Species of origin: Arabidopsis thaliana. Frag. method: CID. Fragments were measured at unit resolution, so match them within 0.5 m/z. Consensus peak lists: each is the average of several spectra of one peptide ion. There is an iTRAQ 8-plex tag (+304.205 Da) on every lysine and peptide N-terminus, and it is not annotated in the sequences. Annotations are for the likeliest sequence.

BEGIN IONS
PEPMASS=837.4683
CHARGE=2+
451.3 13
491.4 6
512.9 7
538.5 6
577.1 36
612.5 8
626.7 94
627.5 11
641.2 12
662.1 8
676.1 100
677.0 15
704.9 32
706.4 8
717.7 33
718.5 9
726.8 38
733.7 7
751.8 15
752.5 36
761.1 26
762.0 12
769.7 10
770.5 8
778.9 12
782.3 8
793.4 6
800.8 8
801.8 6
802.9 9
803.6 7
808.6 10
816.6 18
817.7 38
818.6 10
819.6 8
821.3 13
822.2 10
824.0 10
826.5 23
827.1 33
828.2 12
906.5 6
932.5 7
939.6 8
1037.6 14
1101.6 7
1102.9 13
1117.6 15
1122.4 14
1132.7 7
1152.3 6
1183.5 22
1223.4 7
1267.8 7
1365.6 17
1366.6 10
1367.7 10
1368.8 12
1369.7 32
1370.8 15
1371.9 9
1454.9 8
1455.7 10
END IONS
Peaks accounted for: y_1 = 451.3, b_1 = 491.4, b_3 = 706.4, b_4 = 793.4, b_5 = 906.5, b_6 = 1037.6, y_7 = 1183.5
Top candidate: WSQSLMWK (90%)
Calculated monoisotopic mass: 1672.9221 Da
Source protein: Alpha-glucan phosphorylase 2, cytosolic (PHS2, Q9SD76)
Protein positions: 389-396
Order taken from the database: S2-Q3